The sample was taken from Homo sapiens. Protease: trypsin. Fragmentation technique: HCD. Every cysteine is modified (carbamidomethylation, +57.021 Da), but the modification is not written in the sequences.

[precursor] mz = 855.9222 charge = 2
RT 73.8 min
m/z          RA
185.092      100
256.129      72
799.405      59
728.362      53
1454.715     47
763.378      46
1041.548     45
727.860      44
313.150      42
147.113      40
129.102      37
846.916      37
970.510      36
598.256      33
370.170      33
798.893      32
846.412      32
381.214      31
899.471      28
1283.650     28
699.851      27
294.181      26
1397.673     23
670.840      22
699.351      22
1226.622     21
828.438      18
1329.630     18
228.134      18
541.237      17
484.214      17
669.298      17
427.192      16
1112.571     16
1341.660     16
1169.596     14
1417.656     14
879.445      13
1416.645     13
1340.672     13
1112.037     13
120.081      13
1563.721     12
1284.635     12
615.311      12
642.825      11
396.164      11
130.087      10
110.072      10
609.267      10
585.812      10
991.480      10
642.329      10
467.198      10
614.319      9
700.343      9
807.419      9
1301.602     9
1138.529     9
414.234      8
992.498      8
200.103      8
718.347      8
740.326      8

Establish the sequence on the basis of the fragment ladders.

With m/z 855.9222 and charge 2+, the precursor has a neutral mass of 1709.830 Da.

The y-ion series, read from the C-terminus, with a start of 19.018 (water plus a proton):
y1 147.113: +128.095 = K
y2 294.181: +147.068 = F
y3 381.214: +87.033 = S
y5 615.311: +234.097 = possibly A + Y, or F + S, or H + P
y7 828.438: +213.127 = possibly G + R, or N + V
y8 899.471: +71.033 = A
y9 970.510: +71.039 = A
y10 1041.548: +71.038 = A
y11 1112.571: +71.023 = A
y12 1169.596: +57.025 = G
y13 1226.622: +57.026 = G
y14 1283.650: +57.028 = G
y15 1340.672: +57.022 = G
y? 1454.715: +114.043 = possibly N, or G + G
End of the y ladder to MH+: 256.12 = possibly Q + Q

These steps get as far as [256.12 Da][114.043 Da]GGGGAAAA[213.127 Da][234.097 Da]SFK, leaving the gaps open.

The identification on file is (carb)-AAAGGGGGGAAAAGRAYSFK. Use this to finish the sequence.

(carb)-AAA weighs 256.117, for the gap of 256.12.
GG weighs 114.043, for the gap of 114.043.
GR weighs 213.123, for the gap of 213.127.
AY weighs 234.100, for the gap of 234.097.
Total: 1709.823 Da calculated, 1709.830 Da from the precursor.

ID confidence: 85%
Ion assignments:
* 120.081 = imm. F
* 129.102 = y1-H2O+
* 130.087 = y1-NH3+
* 147.113 = y1+
* 200.103 = internal-AAG
* 294.181 = y2+
* 381.214 = y3+
* 467.198 = b7-H2O+
* 615.311 = y5+
* 642.329 = y14++
* 642.825 = y14++ isotope
* 670.840 = y15++
* 699.351 = y16++
* 699.851 = y16++ isotope
* 727.860 = y17++
* 728.362 = y17++ isotope
* 763.378 = y18++
* 798.893 = y19++
* 828.438 = y7+
* 846.916 = precursor-H2O++
* 899.471 = y8+
* 970.510 = y9+
* 1041.548 = y10+
* 1112.571 = y11+
* 1169.596 = y12+
* 1226.622 = y13+
* 1283.650 = y14+
* 1340.672 = y15+
* 1397.673 = y16+
* 1417.656 = b18+
* 1454.715 = y17+